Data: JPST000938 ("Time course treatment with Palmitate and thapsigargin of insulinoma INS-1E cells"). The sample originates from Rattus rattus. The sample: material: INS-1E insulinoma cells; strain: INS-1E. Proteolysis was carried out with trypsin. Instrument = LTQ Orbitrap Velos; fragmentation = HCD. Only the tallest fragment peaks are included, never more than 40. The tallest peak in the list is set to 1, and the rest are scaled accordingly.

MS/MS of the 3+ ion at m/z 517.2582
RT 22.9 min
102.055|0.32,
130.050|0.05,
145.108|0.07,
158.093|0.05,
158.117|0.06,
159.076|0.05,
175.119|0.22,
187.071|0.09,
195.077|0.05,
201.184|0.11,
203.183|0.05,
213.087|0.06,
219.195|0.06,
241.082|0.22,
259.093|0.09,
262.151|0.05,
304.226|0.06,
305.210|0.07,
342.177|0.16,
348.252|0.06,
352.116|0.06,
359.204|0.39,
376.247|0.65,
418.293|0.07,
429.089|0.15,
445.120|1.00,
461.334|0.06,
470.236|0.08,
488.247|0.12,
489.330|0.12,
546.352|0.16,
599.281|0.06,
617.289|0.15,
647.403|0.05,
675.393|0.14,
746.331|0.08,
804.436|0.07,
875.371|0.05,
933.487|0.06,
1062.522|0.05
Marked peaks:
102.055 → imm. E
158.093 → y1-NH3
159.076 → internal-GE-CO
175.119 → y1
187.071 → internal-GE
241.082 → internal-EE-H2O
259.093 → internal-EE
262.151 → y2
305.210 → intact tag
342.177 → y3-NH3
348.252 → a1
359.204 → y3
376.247 → b1
461.334 → a2
470.236 → y4-H2O
488.247 → y4
489.330 → b2
546.352 → b3
599.281 → y5-H2O
617.289 → y5
647.403 → a4
675.393 → b4
746.331 → y6
804.436 → b5
875.371 → y7
933.487 → b6
1062.522 → b7
Best candidate: [iTRAQ8plex]-ALGEEEEEPSR (99%)
Mods: an iTRAQ 8-plex tag on the N-terminus | Bonds covered: 10 of 10 | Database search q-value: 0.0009 | Observed mass: 1548.753 Da | Stretches of unproven order: none